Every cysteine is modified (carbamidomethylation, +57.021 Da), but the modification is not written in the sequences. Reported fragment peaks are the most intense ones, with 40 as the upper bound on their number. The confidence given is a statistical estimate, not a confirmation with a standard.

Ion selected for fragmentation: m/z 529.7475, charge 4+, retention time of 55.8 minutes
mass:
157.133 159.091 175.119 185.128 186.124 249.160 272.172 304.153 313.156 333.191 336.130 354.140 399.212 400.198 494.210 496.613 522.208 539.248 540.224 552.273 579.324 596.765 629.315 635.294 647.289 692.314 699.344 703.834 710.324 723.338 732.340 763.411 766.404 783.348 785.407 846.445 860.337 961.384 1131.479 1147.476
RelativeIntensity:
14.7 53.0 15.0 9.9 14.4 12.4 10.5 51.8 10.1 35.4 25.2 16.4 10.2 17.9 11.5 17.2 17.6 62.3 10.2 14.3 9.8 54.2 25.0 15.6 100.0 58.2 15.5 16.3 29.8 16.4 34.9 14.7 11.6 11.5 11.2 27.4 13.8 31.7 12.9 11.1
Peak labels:
333.191,y2 +WK
539.248,y8²⁺
596.765,y9²⁺ +D
647.289,y10²⁺ +T
703.834,y11²⁺ +L
732.340,y12²⁺ +G
354.140,b3 +ESH
540.224,b4 +W
710.324,b6 +IG
723.338,y12-H2O²⁺
336.130,b3-H2O
522.208,b4-H2O
635.294,b5-H2O
692.314,b6-H2O
159.091,W immonium
Assignment: ESHWIGLTDSERENEWK, firm, 99%
Elemental formula: C92H134N26O32
Precursor error: -2.3 ppm
Bonds covered: 8 of 16
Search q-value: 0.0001
Species: Homo sapiens
Precursor neutral mass: 2114.961 Da
Order not fixed by the main ion series: E1-H3, S10-E15, W16-K17

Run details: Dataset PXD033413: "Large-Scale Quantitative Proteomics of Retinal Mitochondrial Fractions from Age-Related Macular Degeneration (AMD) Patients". organism=Homo sapiens. Experimental condition: material: retinal pigment epithelium, organelle-enriched fraction; clinical group: no AMD (Minnesota Grading System stage 1). enzyme=trypsin. Instrument: Orbitrap Fusion Lumos.